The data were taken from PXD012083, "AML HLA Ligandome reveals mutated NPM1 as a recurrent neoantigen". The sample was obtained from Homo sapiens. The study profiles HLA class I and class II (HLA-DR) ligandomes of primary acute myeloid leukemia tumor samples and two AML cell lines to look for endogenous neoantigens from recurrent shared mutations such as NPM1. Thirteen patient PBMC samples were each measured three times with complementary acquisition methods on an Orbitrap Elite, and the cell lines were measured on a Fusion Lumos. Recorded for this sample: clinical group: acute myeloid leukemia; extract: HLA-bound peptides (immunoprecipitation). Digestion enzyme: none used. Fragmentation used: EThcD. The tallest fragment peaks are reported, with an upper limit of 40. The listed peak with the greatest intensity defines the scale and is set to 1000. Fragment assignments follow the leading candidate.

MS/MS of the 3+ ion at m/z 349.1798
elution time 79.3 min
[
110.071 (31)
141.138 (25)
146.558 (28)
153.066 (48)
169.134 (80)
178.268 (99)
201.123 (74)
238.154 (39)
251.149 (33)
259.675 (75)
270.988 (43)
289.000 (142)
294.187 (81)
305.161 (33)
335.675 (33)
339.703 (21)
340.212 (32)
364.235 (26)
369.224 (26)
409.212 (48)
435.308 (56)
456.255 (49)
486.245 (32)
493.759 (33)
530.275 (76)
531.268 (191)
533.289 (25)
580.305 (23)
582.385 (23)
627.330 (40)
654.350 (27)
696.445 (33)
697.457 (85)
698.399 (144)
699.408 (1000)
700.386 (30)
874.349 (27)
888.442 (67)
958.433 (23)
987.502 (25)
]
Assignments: [(110.071, "imm H"), (201.123, "a2"), (335.675, "y6^2"), (409.212, "y7^2"), (530.275, "c4"), (533.289, "y5"), (700.386, "c6"), (888.442, "c8")]
Putative peptide: DLFHAVMGR (confidence 90%)
Elemental formula: C46H72N14O12S
Calculated monoisotopic mass: 1044.5175 Da
Bonds covered: 5 of 8
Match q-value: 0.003
Protein: Vacuolar protein sorting-associated protein 52 homolog (VPS52, Q8N1B4)
Observed mass: 1044.518 Da